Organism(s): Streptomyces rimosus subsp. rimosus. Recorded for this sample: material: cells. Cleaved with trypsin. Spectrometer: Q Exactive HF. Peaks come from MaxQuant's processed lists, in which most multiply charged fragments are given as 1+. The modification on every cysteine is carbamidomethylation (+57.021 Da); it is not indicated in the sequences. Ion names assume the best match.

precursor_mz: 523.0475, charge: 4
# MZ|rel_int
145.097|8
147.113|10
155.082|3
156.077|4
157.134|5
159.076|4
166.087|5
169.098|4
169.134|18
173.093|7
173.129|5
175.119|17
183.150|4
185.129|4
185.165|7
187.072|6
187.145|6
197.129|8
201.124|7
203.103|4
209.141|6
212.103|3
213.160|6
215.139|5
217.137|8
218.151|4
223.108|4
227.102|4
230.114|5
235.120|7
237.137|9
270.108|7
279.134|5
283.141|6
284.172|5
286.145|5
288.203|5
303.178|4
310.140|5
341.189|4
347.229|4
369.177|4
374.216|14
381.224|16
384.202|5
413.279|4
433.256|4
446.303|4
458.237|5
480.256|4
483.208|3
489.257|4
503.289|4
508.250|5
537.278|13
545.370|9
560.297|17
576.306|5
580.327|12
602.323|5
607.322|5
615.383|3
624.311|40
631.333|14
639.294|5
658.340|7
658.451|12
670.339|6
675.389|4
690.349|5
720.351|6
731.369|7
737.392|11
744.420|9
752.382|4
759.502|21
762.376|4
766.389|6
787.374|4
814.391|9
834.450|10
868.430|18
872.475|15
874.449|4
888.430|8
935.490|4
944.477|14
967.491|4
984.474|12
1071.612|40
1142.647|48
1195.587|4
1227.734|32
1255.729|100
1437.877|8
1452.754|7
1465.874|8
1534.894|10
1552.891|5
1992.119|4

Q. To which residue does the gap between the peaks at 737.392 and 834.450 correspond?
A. Gap: 97.058 | Match: proline (P) | Residue mass: 97.053

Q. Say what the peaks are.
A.
- 175.119: y1
- 303.178: y2
- 374.216: y3
- 537.278: y4
- 624.311: y5
- 737.392: y6
- 834.450: y7
- 1992.119: y18
- 169.098: b2
- 1071.612: b10
- 1142.647: b11
- 1255.729: b12
- 1465.874: b14
- 1552.891: b15
- 1534.894: b15-H2O
- 1227.734: a12
- 1437.877: a14

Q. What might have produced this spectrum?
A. PALRPAPRPDALPLSYAQR
Match confidence: very strong
Runners-up: nothing close

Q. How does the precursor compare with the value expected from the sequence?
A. Since the calculated m/z is 523.0471, the error works out to +0.8 ppm.

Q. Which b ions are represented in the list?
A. b2, b10, b11, b12, b14 and b15.

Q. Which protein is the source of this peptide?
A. Tyrocidine synthase 3 (tycC3, A0ABY3YY77), residues 995 to 1013.